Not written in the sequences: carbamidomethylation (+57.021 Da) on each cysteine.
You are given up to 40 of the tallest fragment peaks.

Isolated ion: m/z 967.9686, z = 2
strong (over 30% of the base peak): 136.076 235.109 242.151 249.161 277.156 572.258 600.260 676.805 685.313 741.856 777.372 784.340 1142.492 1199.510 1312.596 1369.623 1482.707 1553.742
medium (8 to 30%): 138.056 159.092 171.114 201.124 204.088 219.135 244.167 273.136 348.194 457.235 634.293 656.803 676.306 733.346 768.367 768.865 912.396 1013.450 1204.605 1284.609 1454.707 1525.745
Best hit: NWRDPDQTEGLGLAYLS, confident
PTMs: none; Chemical formula: C85H127N23O29; Theoretical neutral mass: 1933.9170 Da; Precursor error: +2.9 ppm; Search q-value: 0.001; From protein: Gelsolin (GSN, Q28372); Residues: 344-360; Species: Equus caballus
Fragment ions: 219.135 is y2; 457.235 is b3; 572.258 is b4; 784.340 is b6; 912.396 is b7; 1013.450 is b8; 1142.492 is b9; 1199.510 is b10; 600.260 is b10++; 1312.596 is b11; 656.803 is b11++; 1369.623 is b12; 685.313 is b12++; 1482.707 is b13; 741.856 is b13++; 1553.742 is b14; 777.372 is b14++; 201.124 is y2-H2O; 676.306 is b12-H2O++; 676.805 is b12-NH3++; 733.346 is b13-NH3++; 768.367 is b14-H2O++; 768.865 is b14-NH3++; 273.136 is a2; 1284.609 is a11; 1454.707 is a13; 1525.745 is a14; 171.114 is int(GL); 235.109 is int(AY); 242.151 is int(GLA); 249.161 is int(YL-CO); 277.156 is int(YL); 348.194 is int(LAY); 136.076 is immonium Y; 159.092 is immonium W

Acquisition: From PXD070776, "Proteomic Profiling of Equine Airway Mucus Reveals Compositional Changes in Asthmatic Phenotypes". Taxon: Equus caballus. The study asks how the protein composition of airway mucus changes in equine asthma. Mucus was isolated from bronchoalveolar lavage fluid of healthy horses and of horses with mild to moderate or severe asthma, mostly in technical triplicate, and quantified by label-free proteomics. Sample conditions: material: airway mucus from bronchoalveolar lavage fluid; extract: Alcian Blue precipitated mucus pellet, FASP tryptic digest. The protease used was trypsin. Tandem mass spectra were obtained on Q Exactive HF by means of HCD fragmentation.